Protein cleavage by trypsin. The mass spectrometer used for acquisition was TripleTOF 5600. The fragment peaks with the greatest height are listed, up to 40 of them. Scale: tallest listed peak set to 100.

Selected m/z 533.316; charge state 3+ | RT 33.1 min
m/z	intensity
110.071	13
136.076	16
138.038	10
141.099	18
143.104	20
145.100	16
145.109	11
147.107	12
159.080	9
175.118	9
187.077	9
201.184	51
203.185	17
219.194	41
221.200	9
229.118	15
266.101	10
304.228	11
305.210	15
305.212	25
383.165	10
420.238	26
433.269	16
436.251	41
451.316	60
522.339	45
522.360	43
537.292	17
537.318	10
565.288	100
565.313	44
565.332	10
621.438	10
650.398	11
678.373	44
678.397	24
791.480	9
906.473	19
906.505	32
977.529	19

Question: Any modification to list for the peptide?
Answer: Yes. Modification list: an iTRAQ 8-plex tag on the N-terminus and an iTRAQ 8-plex tag on K9.

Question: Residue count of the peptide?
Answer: Residues: 9.

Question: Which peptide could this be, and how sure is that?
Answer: (+304.21)-MEIIDAVAK(+304.21)
How sure: 99%

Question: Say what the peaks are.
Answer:
* 305.212 = cleaved tag
* 436.251 = b1
* 451.316 = y1
* 522.360 = y2
* 537.292 = a2
* 565.288 = b2
* 678.373 = b3
* 791.480 = b4
* 906.505 = b5
* 977.529 = b6

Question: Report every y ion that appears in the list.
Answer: y1 and y2.